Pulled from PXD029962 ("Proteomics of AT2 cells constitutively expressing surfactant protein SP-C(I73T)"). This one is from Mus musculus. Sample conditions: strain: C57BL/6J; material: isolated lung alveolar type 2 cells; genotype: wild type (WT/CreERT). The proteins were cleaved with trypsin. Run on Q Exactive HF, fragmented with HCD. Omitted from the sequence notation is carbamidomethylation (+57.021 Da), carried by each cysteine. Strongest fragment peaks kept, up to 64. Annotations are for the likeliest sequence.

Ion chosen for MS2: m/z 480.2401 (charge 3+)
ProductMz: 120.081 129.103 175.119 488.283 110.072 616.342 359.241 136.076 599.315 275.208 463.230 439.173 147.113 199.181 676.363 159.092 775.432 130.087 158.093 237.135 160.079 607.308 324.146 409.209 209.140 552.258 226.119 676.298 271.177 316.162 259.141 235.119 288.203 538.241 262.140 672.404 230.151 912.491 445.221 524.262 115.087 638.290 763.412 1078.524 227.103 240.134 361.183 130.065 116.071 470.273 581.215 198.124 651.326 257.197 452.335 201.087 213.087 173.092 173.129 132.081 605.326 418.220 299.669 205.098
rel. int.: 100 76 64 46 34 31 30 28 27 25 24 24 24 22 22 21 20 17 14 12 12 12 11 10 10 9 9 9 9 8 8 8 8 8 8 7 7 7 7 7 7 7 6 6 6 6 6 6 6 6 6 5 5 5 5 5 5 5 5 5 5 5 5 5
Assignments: y1 +R = 175.119, y2 +I = 288.203, y3 +A = 359.241, y4 +E = 488.283, y5 +Q = 616.342, y6 +F = 763.412, y9 +EDA = 1078.524, b6 = 676.298, y1-NH3 = 158.093, y2-NH3 = 271.177, y4-H2O = 470.273, y5-NH3 = 599.315, y5-H2O++ = 299.669, F immonium = 120.081
Shortlist:
  MTKEDAFQEAIR (prob. 99%)
Molecular formula: C61H99N17O21S
Share of listed intensity explained: 37%
Bonds covered: 7 of 11
Protein match: Pulmonary surfactant-associated protein B (Sftpb, P50405)
Residues: 81-92
Organism: Mus musculus
Precursor neutral mass: 1437.698 Da
Residues whose order the peaks leave open: M1-K3, E4-A6